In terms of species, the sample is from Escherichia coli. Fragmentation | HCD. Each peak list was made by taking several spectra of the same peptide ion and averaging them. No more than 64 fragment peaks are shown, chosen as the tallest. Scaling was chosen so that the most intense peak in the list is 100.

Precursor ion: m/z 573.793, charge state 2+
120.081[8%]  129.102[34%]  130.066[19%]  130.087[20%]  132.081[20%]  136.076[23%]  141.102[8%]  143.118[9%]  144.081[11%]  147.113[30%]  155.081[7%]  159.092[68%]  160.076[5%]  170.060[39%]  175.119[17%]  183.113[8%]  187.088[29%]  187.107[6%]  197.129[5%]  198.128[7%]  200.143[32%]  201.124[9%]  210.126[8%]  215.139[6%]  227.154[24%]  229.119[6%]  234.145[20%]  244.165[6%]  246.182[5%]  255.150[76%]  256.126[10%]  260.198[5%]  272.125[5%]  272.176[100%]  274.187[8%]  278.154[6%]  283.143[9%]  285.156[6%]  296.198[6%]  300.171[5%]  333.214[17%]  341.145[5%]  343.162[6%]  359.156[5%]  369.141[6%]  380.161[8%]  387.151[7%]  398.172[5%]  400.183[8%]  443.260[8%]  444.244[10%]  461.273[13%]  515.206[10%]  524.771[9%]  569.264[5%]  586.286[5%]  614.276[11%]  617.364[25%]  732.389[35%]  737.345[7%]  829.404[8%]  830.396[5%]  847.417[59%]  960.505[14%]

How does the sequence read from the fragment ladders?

The precursor's neutral mass is 1145.571 Da, given m/z 573.793 and charge 2+.

For the y series, read from the C-terminus and start from water plus a proton (19.018):
y1 147.113: +128.095 = K
y2 234.145: +87.032 = S
y3 333.214: +99.069 = V
y4 461.273: +128.059 = Q
y? 617.364: +156.091 = tentatively R, or G + V, order unknown
y? 732.389: +115.025 = possibly D
y? 847.417: +115.028 = D
y? 960.505: +113.088 = L/I
Difference between MH+ and the last y ion: 186.07 = W

Partial sequence: WLD[gap 115.025][gap 156.091]QVSK. L stands for leucine or isoleucine, which have the same mass.

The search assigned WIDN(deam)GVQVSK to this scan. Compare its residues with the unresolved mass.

115.025: N(deam), 115.027 by calculation
156.091: GV, 156.090 by calculation
Peptide mass: 1145.572 Da (calculated).

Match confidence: high
Peak identities: {"272.176": "a2", "159.092": "immonium W", "847.417": "y8", "732.389": "y7", "129.102": "y1-H2O", "147.113": "y1", "617.364": "y6", "130.087": "y1-NH3", "234.145": "y2", "333.214": "y3", "960.505": "y9", "461.273": "y4", "444.244": "y4-NH3", "201.124": "int. ID-CO", "400.183": "int. N(deam)GVQ", "829.404": "y8-H2O", "443.260": "y4-H2O", "387.151": "int. DN(deam)GV", "187.107": "int. VS", "285.156": "int. GVQ", "229.119": "int. ID", "830.396": "y8-NH3", "272.125": "int. N(deam)GV", "300.171": "b2"}